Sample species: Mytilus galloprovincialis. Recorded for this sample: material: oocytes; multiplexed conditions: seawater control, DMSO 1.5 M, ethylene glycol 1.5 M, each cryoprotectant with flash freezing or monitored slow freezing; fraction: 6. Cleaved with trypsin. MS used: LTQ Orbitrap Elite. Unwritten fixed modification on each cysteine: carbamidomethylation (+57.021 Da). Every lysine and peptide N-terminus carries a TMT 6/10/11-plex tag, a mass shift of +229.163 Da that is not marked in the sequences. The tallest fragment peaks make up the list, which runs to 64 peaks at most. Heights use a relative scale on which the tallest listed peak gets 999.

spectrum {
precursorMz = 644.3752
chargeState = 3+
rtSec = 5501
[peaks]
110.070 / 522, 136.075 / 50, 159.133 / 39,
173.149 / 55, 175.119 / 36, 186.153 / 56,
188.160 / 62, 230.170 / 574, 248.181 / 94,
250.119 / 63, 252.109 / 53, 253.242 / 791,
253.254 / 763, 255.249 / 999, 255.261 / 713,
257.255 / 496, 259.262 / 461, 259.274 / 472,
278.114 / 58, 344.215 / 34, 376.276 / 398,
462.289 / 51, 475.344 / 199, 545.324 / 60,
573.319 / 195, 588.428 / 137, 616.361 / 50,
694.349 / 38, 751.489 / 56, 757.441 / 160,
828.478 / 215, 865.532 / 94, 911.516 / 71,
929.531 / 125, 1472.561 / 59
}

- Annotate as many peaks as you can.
  376.28 is y1 +K, 475.34 is y2 +V, 588.43 is y3 +I, 751.49 is y4 +Y, 865.53 is y5 +N, 573.32 is b4, 757.44 is b6 +AL, 828.48 is b7 +A, 929.53 is b8 +T, 911.52 is b8-H2O, 545.32 is a4, 110.07 is immonium H, 136.08 is immonium Y, 230.17 is intact tag

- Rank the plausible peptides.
  SAGQALATHNYIVK (prob. 0.99)

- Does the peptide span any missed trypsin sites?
  Zero.

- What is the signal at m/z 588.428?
  mz=588.428; ion=y3; description=the last 3 residues (IVK), charge 1+

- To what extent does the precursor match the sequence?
  Against the calculated m/z of 644.3753, the error is -0.2 ppm.

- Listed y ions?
  y1, y2, y3, y4 and y5.